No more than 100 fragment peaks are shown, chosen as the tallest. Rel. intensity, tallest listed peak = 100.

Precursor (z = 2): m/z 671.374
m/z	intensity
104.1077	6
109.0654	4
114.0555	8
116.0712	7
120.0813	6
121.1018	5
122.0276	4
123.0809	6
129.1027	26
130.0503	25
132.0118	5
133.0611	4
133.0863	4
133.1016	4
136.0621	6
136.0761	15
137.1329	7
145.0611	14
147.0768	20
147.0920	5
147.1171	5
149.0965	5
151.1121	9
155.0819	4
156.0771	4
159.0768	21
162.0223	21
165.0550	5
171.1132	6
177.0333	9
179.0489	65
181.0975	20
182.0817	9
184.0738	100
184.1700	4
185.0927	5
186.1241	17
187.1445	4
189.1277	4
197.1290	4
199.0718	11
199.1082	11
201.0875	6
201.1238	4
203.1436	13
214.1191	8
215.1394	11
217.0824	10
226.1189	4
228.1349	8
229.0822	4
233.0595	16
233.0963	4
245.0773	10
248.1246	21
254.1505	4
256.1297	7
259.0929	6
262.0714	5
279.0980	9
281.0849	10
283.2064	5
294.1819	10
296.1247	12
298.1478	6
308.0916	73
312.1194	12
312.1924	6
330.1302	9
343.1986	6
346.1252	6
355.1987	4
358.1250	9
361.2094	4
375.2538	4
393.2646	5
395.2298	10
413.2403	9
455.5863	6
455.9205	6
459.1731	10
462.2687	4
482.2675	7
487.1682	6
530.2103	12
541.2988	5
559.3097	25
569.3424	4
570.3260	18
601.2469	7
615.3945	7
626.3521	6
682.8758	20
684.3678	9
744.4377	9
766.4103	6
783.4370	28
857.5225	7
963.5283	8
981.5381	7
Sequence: NVKQVDVPTLTGA (0.99)
Modifications: none
Formula: C58H100N16O20
Matched intensity: 16%
Bonds covered: 7 of 12
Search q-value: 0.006
From protein: ATP synthase F(1) complex subunit delta, mitochondrial (Atp5f1d, Q9D3D9)
Order not shown by the fragments: N1-V2, K3-V5, P8-T9, G12-A13
Matched peaks: 147.0768 y2, 248.1246 y3, 361.2094 y4, 559.3097 y6, 214.1191 b2, 569.3424 b5, 684.3678 b6, 783.4370 b7, 981.5381 b9, 343.1986 y4-H2O, 541.2988 y6-H2O, 766.4103 b7-NH3, 963.5283 b9-H2O, 482.2675 b9-H2O++, 186.1241 a2

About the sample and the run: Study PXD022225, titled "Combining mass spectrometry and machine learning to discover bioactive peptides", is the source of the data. The sample analysed here came from Mus musculus. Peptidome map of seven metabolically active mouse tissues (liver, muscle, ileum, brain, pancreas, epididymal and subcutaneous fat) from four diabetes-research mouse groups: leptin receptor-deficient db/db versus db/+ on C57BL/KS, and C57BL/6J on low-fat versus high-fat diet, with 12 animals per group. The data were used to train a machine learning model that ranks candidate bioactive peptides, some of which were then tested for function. Sample conditions: material: liver; strain: C57BL/KS; genotype: Lepr db/+; health: lean control; time: age 15 weeks. A protease was not used on the sample before the peptides were measured. MS/MS fragmentation: HCD.